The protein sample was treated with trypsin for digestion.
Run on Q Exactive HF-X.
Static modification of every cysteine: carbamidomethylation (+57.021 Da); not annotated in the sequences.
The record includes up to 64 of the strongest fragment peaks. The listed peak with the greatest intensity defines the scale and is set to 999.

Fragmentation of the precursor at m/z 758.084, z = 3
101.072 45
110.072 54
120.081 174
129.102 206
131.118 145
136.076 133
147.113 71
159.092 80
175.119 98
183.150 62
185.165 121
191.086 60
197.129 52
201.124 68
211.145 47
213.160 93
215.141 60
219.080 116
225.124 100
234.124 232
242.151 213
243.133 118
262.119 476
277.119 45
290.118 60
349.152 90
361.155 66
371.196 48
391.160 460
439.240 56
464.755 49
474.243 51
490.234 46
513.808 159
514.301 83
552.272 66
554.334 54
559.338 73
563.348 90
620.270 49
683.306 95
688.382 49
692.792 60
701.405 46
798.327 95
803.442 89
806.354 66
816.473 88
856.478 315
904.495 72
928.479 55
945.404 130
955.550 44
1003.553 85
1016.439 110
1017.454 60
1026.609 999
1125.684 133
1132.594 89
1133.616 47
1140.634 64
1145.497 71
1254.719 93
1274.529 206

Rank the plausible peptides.
M(ox)AAAIKPTQVIEVTGNSWVIK (confidence 99%)

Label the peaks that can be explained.
262.12 -> a3+, 129.10 -> y1-H2O+, 219.08 -> b2+, 1132.59 -> y10+, 803.44 -> y7+, 1003.55 -> y9+, 159.09 -> immonium W, 904.50 -> y8+, 147.11 -> y1+, 361.16 -> b4+, 1140.63 -> b11+, 191.09 -> a2+, 290.12 -> b3+, 928.48 -> b9+, 474.24 -> b5+, 464.76 -> b9++, 101.07 -> immonium Q
Probably co-isolated: NFEVPIKEWVVR [z=2] - 175.12 -> y1+, 391.16 -> b3+, 490.23 -> b4+, 559.34 -> y4+, 688.38 -> y5+, 816.47 -> y6+, 1026.61 -> y8+, 1125.68 -> y9+, 1254.72 -> y10+